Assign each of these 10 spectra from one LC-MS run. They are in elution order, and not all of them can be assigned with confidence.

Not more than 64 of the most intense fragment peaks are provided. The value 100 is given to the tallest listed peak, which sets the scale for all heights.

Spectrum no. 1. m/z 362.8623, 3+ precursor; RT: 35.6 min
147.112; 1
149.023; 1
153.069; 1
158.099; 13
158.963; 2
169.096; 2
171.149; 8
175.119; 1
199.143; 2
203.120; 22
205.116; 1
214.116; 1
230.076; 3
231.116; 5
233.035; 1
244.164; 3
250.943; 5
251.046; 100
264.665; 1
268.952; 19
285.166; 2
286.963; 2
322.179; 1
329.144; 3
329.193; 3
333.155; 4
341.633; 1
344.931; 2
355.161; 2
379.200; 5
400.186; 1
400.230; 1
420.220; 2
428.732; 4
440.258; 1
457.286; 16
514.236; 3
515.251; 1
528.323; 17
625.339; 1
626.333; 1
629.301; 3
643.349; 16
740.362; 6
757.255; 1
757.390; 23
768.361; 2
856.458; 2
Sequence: not identified

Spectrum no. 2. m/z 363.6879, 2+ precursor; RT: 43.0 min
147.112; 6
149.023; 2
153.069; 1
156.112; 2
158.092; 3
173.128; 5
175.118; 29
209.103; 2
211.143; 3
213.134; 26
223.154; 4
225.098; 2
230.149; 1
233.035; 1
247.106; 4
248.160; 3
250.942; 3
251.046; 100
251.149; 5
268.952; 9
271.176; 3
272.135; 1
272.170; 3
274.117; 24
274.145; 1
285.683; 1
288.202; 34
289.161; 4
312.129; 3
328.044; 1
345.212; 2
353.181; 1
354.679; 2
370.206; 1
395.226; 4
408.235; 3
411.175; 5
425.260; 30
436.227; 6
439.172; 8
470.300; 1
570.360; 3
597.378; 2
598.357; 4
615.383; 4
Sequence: no peptide assigned

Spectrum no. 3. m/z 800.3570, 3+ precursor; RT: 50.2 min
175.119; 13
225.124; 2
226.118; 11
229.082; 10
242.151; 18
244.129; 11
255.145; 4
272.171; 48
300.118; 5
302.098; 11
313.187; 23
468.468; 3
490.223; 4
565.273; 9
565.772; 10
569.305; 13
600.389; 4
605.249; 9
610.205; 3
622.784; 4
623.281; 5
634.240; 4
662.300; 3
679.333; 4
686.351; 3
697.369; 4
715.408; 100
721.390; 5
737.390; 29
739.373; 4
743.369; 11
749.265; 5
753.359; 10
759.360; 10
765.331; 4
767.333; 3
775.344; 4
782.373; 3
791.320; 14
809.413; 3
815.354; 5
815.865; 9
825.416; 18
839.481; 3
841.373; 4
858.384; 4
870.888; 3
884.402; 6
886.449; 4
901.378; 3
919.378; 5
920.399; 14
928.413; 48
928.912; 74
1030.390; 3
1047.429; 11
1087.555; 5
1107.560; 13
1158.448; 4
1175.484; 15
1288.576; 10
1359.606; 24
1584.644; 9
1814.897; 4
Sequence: unidentified
Part of the spectrum fits: IQALQQQADDAEDR (2+), giving y1 175.12, b2 242.15, b3 313.19, y4 490.22, y5 605.25, y7 791.32, y8 919.38, y9 1047.43, y11 1288.58, y12 1359.61

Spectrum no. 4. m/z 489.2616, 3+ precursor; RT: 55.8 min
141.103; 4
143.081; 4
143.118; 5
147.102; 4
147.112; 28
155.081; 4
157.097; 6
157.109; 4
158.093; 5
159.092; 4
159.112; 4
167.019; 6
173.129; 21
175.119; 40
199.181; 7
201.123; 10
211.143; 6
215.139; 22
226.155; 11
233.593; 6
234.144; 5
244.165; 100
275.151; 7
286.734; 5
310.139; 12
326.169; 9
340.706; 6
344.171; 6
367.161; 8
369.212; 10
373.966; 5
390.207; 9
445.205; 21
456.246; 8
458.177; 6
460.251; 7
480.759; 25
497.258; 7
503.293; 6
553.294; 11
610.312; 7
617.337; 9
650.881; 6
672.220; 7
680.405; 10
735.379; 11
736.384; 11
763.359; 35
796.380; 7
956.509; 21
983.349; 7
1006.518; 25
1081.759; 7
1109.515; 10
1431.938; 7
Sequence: LSMKPLGEGPPDPK
Reliability: 0.98
Competing matches: none
Modified residues: none
Precursor error: -1.1 ppm
From protein: Brefeldin A-inhibited guanine nucleotide-exchange protein 2 (Arfgef2, Q7TSU1)
Peak identities:
ion	m/z
y1	147.11
a2	173.13
b2	201.12
y2-H2O	226.16
y2	244.17
int. PPD	310.14
int. GPPD	367.16
y4	456.25
b10-NH3++	497.26
y5	553.29
y6	610.31
y8	796.38
y10	1006.52

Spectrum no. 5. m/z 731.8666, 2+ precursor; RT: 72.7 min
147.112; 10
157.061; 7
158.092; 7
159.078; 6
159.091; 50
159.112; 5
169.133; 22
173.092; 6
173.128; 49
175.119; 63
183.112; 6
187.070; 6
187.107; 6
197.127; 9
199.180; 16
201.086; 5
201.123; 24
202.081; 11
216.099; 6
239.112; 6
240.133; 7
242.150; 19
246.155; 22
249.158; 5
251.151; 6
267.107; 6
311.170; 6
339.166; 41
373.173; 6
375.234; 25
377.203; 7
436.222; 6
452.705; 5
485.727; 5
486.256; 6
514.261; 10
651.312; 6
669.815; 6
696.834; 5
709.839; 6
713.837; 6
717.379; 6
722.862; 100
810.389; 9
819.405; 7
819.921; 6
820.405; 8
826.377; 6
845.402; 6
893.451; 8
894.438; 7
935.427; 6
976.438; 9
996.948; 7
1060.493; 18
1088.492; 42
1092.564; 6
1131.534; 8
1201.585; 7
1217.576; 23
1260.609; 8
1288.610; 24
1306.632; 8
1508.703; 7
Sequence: unassigned

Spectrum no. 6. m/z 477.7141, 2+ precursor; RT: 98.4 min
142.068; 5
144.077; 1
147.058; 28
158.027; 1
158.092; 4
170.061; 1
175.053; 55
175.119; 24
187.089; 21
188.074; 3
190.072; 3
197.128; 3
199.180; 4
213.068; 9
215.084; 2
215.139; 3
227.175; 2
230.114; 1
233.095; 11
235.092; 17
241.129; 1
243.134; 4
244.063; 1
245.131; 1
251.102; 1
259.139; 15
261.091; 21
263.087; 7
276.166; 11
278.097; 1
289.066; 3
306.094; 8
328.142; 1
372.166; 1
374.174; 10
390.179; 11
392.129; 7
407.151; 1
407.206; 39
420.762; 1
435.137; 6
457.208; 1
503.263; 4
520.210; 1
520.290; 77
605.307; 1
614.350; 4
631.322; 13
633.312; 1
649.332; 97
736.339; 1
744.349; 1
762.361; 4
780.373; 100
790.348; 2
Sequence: unknown

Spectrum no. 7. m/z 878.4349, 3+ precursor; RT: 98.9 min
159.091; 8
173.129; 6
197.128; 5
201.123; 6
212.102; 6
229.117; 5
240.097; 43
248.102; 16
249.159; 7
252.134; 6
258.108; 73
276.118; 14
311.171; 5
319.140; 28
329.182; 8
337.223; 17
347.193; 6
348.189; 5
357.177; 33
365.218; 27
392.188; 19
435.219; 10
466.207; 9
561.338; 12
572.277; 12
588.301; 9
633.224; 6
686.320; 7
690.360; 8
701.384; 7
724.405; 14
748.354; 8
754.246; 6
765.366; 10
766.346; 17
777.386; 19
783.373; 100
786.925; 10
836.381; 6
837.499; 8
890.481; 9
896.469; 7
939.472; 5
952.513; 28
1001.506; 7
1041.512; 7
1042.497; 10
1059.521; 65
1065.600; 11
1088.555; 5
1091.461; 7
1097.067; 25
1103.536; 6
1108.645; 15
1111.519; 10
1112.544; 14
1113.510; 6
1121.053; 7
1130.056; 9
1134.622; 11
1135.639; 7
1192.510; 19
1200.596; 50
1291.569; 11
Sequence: not identified

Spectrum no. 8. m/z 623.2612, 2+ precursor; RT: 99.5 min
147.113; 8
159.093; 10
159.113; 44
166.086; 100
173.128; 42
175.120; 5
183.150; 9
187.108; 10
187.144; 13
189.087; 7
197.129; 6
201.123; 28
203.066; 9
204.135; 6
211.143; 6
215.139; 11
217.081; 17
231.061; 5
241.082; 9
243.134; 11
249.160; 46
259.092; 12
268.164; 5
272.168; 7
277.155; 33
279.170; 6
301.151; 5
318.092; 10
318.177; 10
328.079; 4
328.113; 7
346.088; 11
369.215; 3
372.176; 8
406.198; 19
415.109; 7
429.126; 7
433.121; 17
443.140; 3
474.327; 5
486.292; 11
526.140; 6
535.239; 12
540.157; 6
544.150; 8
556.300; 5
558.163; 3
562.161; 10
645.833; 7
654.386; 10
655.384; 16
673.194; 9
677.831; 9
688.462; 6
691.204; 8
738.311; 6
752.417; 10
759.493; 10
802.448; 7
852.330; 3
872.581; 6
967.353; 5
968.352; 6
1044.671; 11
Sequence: YLEESDDDLF
Reliability: 0.85
Competing matches: none
Modified residues: none
Precursor error: -0.5 ppm
From protein: DNA topoisomerase 2-alpha (Top2a, P41516)
Peak identities:
ion	m/z
y1	166.09
a2	249.16
b2	277.16
y2	279.17
int. SDD	318.09
int. DDD	346.09
int. LEE	372.18
b3	406.20
int. SDDD	433.12
b4	535.24
b7	852.33
b8	967.35
b8 isotope	968.35
Likely co-fragmented peptide: SIATLAITTLLK (2+), giving y1 147.11, b2 201.12, y4 474.33, b5 486.29, y6 688.46, y7 759.49, y8 872.58, y10 1044.67

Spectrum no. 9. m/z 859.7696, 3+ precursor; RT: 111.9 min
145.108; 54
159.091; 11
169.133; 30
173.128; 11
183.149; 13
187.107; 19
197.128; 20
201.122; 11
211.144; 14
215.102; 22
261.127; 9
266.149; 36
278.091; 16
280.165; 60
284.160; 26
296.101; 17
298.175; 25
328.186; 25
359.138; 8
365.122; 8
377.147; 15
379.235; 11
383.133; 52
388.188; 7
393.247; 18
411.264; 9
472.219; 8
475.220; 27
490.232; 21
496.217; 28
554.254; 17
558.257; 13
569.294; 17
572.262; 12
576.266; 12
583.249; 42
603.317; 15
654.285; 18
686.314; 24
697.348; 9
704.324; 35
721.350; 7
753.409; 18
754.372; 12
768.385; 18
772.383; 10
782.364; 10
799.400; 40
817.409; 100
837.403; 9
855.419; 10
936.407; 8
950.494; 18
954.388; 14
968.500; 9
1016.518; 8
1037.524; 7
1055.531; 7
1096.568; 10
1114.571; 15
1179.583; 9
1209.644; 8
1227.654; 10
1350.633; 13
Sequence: no confident match

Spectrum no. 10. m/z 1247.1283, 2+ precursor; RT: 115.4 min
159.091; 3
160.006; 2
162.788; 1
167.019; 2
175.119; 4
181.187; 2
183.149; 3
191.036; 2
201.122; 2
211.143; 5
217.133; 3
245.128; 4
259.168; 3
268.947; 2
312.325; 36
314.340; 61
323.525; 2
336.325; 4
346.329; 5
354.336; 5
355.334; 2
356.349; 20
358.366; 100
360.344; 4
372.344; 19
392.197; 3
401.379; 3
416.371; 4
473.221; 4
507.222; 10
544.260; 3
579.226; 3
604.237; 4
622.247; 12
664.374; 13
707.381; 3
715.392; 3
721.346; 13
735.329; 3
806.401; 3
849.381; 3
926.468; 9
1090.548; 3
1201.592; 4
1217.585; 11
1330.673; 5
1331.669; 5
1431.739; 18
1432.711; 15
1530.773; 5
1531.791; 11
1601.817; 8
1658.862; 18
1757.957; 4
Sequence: no peptide assigned

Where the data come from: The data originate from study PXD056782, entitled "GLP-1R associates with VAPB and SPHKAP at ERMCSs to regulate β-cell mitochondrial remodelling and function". The sample was obtained from Rattus norvegicus. Sample conditions: material: beta cell line (insulinoma cells); extract: anti-FLAG co-immunoprecipitate, on-bead tryptic digest. Proteins were proteolysed with trypsin. The spectra come from Q Exactive, and fragmentation was by HCD.